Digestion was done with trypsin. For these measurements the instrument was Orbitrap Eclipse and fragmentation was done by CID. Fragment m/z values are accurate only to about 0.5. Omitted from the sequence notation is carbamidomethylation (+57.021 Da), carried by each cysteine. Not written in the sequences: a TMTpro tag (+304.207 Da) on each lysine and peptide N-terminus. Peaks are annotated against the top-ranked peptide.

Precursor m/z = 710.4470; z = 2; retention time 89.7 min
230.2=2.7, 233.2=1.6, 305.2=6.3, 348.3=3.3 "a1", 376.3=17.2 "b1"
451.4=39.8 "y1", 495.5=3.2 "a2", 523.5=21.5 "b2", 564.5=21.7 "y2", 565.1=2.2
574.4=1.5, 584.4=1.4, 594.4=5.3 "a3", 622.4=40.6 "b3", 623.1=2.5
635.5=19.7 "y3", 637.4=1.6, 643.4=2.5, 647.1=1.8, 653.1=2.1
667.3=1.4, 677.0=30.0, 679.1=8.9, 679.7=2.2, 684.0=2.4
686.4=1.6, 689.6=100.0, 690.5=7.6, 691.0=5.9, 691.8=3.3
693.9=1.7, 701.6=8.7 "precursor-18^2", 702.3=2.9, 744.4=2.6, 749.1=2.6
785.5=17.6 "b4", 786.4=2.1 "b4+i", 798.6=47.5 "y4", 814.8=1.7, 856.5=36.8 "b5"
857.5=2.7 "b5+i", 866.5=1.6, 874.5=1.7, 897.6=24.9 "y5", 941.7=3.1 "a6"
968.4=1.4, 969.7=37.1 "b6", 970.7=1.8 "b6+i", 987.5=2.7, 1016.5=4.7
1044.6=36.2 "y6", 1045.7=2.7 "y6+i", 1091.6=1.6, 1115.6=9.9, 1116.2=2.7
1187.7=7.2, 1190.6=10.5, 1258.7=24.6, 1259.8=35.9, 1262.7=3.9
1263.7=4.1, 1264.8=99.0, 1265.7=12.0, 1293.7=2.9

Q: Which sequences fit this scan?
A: AFVYAIK
How sure: 99%

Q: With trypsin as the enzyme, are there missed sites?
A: No, none.

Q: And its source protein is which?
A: Transmembrane 9 superfamily member 3 (Tm9sf3, Q9ET30), residues 117 to 123.

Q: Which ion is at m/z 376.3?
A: m/z 376.3 is labelled b1, which refers to the first residue (A), charge 1+.